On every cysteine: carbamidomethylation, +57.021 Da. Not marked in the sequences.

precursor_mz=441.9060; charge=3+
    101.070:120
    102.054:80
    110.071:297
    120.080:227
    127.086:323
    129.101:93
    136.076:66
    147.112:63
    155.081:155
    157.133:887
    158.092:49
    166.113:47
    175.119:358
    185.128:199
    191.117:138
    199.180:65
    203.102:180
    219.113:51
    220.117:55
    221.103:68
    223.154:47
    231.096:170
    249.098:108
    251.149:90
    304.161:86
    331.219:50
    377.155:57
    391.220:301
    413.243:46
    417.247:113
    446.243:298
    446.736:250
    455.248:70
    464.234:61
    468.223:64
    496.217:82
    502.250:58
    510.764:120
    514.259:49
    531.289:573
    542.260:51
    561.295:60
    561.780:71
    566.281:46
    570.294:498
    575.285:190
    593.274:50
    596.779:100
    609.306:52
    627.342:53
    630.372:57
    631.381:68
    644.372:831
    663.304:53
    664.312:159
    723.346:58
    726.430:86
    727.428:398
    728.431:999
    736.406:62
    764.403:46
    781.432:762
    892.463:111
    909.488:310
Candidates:
* ALTEQHLNLER	99%
Molecular formula: C56H94N18O19 | Theoretical neutral mass: 1322.6943 Da | Matched intensity: 63% | Protein: Poly [ADP-ribose] polymerase (TGME49_270840, S8GIX6) | Residues: 651-661 | Species: Toxoplasma gondii | Measured neutral mass: 1322.696 Da | Order not fixed by the main ion series: A1-L2, T3-E4
Peaks accounted for:
ion	m/z
Q immonium	101.070
E immonium	102.054
H immonium	110.071
a2	157.133
y1-NH3	158.092
y1	175.119
b2	185.128
int. TE-CO	203.102
int. HL-CO	223.154
int. TE	231.096
int. HL	251.149
y2	304.161
y6++	391.220
y3	417.247
y7-H2O++	446.243
y7-NH3++	446.736
y7++	455.248
int. TEQH	496.217
y8-H2O++	510.764
y4-NH3	514.259
y4	531.289
y9-NH3++	561.780
y9++	570.294
y5-NH3	627.342
y5	644.372
b6-NH3	663.304
y6-NH3	764.403
y6	781.432
y7-NH3	892.463
y7	909.488

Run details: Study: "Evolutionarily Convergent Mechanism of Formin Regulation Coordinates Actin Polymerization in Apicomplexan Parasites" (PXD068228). organism=Toxoplasma gondii ME49. The proteins underwent trypsin digestion. MS/MS acquired on Orbitrap Eclipse.